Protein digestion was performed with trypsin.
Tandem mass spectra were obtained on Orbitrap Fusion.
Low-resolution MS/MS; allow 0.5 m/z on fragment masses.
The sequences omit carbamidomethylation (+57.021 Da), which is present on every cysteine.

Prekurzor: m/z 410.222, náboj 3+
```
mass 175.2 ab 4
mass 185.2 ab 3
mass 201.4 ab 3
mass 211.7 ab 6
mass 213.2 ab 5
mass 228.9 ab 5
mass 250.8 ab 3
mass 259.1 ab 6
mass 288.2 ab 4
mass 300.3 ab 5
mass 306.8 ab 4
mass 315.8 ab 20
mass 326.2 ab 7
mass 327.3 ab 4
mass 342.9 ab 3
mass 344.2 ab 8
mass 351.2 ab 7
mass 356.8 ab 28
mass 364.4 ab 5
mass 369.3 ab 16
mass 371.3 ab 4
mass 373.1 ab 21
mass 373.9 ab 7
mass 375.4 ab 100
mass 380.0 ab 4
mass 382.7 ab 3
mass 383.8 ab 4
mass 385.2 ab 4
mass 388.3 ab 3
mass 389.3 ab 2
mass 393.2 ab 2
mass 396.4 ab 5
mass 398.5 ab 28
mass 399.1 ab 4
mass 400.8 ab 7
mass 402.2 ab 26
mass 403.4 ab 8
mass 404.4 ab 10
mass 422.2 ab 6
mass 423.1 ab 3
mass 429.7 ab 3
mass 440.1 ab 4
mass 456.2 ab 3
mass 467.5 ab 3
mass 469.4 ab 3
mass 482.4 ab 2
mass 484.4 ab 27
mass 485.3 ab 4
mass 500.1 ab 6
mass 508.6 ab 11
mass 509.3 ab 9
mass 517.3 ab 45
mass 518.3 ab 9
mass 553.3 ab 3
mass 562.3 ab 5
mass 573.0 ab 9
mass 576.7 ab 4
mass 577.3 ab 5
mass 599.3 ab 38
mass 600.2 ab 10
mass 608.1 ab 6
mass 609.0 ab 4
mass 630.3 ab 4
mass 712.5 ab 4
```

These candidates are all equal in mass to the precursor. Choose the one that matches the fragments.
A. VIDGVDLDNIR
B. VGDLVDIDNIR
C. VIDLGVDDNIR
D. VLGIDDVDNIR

Answer: A
How many b and y ions match? 16 for A, 14 for B, 9 for C and 9 for D.

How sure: 0.99
Assignments: y1 at 175.2 | y2 at 288.2 | y3 at 402.2 | y4 at 517.3 | y5 at 630.3 | y5^2+ at 315.8 | y6^2+ at 373.1 | y9^2+ at 508.6 | b2 at 213.2 | b5 at 484.4 | b6 at 599.3 | b7 at 712.5 | b7^2+ at 356.8 | parent-H2O^3+ at 404.4 | y3 isotope at 403.4 | b5 isotope at 485.3 | y4 isotope at 518.3 | b6 isotope at 600.2